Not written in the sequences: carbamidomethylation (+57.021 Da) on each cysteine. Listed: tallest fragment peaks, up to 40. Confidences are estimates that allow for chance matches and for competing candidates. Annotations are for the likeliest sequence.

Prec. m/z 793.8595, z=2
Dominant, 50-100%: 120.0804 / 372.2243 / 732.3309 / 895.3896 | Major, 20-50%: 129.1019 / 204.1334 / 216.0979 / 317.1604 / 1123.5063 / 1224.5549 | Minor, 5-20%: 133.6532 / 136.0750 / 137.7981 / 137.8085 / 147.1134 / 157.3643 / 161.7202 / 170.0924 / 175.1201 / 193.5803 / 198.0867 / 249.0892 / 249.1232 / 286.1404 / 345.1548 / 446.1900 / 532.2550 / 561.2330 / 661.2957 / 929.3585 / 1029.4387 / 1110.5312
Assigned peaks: F immonium at 120.08, y1-H2O at 129.10, Y immonium at 136.08, y1 at 147.11, b3-H2O at 198.09, y2 at 204.13, b3 at 216.10, internal-TF at 249.12, b4-H2O at 345.15, y4 at 372.22, y5 at 532.26, b6-H2O at 561.23, y6 at 661.30, y7 at 732.33, y8 at 895.39, y10 at 1123.51, y11 at 1224.55
Rank 1: GGTFTDIYAECPAGK
Confidence: 0.99
Modified residues: only the fixed ones
Formula: C69H103N17O24S
Intensity explained: 78%
Bond coverage: 10 of 14
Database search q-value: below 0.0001
Order taken from the database: G1-T3, D6-I7, P12-A13

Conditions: Origin (species): Trichoplax sp. H2. Experimental condition: material: whole animals. The protease here was trypsin. Instrument: Q Exactive (fragmentation by HCD).